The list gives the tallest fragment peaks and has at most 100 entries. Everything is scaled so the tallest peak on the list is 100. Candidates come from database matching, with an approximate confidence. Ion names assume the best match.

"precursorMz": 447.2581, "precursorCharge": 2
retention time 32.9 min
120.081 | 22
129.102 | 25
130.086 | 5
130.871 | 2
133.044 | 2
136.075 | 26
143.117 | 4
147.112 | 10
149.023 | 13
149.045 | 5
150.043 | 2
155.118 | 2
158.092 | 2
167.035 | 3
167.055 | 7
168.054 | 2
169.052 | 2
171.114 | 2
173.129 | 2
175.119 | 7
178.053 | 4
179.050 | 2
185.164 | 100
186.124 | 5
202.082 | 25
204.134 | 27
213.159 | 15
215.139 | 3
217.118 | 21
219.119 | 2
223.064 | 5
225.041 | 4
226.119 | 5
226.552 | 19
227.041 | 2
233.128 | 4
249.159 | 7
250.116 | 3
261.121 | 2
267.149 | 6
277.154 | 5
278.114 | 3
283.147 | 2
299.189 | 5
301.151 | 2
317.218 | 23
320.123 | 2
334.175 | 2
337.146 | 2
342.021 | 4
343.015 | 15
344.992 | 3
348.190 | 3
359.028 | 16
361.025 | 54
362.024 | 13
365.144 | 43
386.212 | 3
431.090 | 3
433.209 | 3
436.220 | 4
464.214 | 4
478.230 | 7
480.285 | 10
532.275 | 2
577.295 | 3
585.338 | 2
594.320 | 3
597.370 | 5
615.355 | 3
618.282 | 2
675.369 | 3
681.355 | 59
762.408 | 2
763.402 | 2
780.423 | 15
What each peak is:
- 147.112: y1 +K
- 204.134: y2 +G
- 317.218: y3 +I
- 480.285: y4 +Y
- 594.320: y5 +N
- 681.355: y6 +S
- 780.423: y7 +V
- 213.159: b2 +LV
- 577.295: b5 +SNY
- 129.102: y1-H2O
- 130.086: y1-NH3
- 186.124: y2-H2O
- 762.408: y7-H2O
- 763.402: y7-NH3
- 185.164: a2
- 143.117: IG-CO internal
- 171.114: IG internal
- 202.082: SN internal
- 249.159: YI-CO internal
- 250.116: NY-CO internal
- 277.154: YI internal
- 278.114: NY internal
- 301.151: VSN internal
- 334.175: YIG internal
- 365.144: SNY internal
- 464.214: VSNY internal
- 478.230: SNYI internal
- 136.075: imm(Y)
Proposed sequence: LVSNYIGK (prob. 0.99)
Elemental formula: C41H68N10O12; Theoretical neutral mass: 892.5018 Da; Precursor mass error: -0.2 ppm; Explained intensity: 59%; Cleavages seen: 7 of 7; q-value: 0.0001; From protein: Dipeptidase, putative (Ferpe_1227, H9UCS2); Neutral mass: 892.502 Da; Order not fixed by the main ion series: none

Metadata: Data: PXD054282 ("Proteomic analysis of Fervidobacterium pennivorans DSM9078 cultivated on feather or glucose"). Derived from Fervidobacterium pennivorans DSM 9078. Sample details: strain: DSM 9078; genome: CP003260. Proteolysis was carried out with trypsin. MS instrument: Orbitrap Exploris 480.